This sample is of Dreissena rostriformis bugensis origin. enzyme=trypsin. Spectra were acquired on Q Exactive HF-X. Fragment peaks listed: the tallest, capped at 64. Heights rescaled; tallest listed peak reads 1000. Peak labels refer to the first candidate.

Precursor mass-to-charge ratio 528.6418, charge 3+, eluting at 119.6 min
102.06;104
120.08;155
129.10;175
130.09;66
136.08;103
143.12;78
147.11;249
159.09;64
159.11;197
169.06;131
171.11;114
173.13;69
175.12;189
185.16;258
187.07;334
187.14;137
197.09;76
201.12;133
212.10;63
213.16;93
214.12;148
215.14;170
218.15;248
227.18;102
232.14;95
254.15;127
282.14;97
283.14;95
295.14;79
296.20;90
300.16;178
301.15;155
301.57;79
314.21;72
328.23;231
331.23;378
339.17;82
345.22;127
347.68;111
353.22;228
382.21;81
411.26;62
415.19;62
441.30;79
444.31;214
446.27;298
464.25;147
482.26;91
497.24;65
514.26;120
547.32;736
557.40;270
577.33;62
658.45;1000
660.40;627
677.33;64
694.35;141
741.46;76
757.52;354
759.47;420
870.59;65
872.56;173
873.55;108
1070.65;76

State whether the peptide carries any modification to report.
The answer is no.

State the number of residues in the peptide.
Its length is 15 residues.

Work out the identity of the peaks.
y1 175.12; y2 232.14; y3 345.22; y4 446.27; y5 547.32; y6 660.40; y7 759.47; y8 872.56; y10 1070.65; b2 214.12; b3 301.15; b5 514.26; y7-H2O 741.46; b2-NH3 197.09; b3-H2O 283.14; b4-H2O 382.21; b5-NH3 497.24; b7-H2O 694.35; TIV-H2O internal 296.20; TIV internal 314.21; NSVN internal 415.19

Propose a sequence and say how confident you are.
VNSVNPTIVLTTLGR
Reliability: 99%
Probably co-isolated: EGLVTLILAK [z=2] - y1 147.11; b2 187.07; y2 218.15; b3 300.16; y3 331.23; y4 444.31; y5 557.40; y6 658.45; y7 757.52